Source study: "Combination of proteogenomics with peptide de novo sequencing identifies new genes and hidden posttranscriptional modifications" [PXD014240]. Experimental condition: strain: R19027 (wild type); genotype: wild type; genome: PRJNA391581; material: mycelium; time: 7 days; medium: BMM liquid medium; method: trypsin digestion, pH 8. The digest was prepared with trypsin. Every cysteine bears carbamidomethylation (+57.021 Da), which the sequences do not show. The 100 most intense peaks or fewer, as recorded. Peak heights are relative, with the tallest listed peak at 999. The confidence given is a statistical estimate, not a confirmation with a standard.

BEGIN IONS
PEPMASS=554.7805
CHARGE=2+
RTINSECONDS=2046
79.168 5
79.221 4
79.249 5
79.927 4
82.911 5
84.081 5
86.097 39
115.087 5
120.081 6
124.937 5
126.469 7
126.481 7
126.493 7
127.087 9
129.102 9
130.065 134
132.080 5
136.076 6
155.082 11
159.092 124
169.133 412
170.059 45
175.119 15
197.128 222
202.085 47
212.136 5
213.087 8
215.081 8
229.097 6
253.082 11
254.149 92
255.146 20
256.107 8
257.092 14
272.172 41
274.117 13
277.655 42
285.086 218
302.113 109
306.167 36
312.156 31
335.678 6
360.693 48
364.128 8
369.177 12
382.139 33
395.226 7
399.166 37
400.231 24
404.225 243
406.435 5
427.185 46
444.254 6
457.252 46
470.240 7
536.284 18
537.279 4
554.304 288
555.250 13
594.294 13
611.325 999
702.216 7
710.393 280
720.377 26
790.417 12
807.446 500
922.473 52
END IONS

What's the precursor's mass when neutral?
From (m/z − 1.00728) × 2 we get 1107.546 Da.

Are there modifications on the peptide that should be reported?
No, none to report.

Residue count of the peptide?
11 amino acid residues.

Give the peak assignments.
127.087 [internal GP-CO]; 155.082 [internal GP]; 159.092 [immonium W]; 169.133 [internal PV-CO]; 175.119 [y1+]; 197.128 [internal PV]; 213.087 [internal DP]; 254.149 [internal PVG]; 255.146 [y2-NH3+]; 272.172 [y2+]; 274.117 [a2+]; 277.655 [y6++]; 302.113 [b2+]; 306.167 [y7++]; 312.156 [internal DPV]; 369.177 [internal DPVG]; 399.166 [b3+]; 400.231 [y4+]; 404.225 [y9++]; 457.252 [y5+]; 537.279 [y6-NH3+]; 594.294 [y7-NH3+]; 611.325 [y7+]; 710.393 [y8+]; 790.417 [y9-NH3+]; 807.446 [y9+]; 922.473 [y10+]

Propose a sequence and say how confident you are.
WDPVGPGGAPR
Certainty: 0.99

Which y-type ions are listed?
y1, y2, y4, y5, y6, y7, y8, y9 and y10.

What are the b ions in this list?
b2 and b3.

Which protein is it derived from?
Proteasome inhibitor PI31 subunit (SMACR_12851, A0A8S8ZTG3), residues 376 to 386.